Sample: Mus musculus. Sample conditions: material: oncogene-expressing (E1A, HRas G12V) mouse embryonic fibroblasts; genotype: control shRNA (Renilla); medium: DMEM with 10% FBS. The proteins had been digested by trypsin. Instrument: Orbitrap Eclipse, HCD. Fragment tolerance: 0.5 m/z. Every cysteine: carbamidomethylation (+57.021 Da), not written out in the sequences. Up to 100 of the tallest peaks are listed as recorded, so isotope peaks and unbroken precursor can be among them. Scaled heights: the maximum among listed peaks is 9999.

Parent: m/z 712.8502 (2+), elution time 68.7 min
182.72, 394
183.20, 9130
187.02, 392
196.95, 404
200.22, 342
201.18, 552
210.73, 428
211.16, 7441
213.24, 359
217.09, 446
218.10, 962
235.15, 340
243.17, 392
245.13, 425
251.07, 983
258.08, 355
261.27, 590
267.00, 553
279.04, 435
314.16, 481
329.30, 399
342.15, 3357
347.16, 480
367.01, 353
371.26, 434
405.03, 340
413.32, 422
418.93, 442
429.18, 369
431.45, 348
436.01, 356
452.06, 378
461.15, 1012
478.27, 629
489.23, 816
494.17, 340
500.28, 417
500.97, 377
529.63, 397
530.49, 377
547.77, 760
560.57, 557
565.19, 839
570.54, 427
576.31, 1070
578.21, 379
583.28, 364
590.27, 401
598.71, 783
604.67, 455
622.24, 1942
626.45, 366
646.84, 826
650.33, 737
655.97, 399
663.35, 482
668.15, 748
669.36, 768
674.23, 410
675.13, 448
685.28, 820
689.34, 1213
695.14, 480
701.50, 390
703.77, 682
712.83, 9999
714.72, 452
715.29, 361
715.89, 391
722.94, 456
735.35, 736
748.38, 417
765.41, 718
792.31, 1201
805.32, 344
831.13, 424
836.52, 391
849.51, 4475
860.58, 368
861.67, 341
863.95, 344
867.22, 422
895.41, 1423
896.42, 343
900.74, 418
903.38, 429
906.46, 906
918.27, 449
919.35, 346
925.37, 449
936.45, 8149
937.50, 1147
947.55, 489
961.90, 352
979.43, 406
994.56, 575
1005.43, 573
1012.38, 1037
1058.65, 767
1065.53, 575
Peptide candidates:
1) PIMFSGGIGSMEAK [99%]
Molecular formula: C62H101N15O19S2 | Theoretical neutral mass: 1423.6840 Da | Mass error: +1.3 ppm | Intensity explained: 48% | Backbone bonds with an ion: 11 of 13 | Source protein: Phosphoribosylformylglycinamidine synthase (Pfas, Q5SUR0) | Residues: 423-436 | Organism: Mus musculus | Order not shown by the fragments: P1-I2, A13-K14
Marked peaks:
y2 +AK 218.10
y3 +E 347.16
y4 +M 478.27
y5 +S 565.19
y6 +G 622.24
y7 +I 735.35
y8 +G 792.31
y9 +G 849.51
y10 +S 936.45
b2 +PI 211.16
b3 +M 342.15
b4 +F 489.23
b5 +S 576.31
b10 947.55
y11-H2O 1065.53
y12-H2O++ 598.71
a2 183.20
a3 314.16
y4-NH3 or a4 461.15
y10 M+1 937.50